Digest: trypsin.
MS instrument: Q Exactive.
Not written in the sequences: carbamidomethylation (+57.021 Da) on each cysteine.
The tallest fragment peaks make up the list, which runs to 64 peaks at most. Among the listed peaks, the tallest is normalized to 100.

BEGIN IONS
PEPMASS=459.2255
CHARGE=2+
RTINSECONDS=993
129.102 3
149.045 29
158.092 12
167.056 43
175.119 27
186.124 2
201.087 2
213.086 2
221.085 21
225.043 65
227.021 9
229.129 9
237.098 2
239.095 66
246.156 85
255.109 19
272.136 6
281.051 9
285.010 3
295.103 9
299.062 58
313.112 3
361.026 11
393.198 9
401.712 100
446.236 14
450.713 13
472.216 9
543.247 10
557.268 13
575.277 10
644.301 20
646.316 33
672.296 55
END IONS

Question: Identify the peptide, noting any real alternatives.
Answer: DRAEAEAR
ID confidence: 0.99

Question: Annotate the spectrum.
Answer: 158.092: y1-NH3; 175.119: y1; 201.087: internal AE; 229.129: y2-NH3; 246.156: y2; 255.109: b2-NH3; 272.136: b2; 393.198: y7-NH3^2+; 401.712: y7^2+; 446.236: y4; 450.713: p-NH3^2+; 472.216: b4; 543.247: b5; 557.268: y5-H2O; 575.277: y5; 644.301: a6; 646.316: y6; 672.296: b6

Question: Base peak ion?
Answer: m/z 401.712 is identified as y7^2+, representing the last 7 residues (RAEAEAR), charge 2+.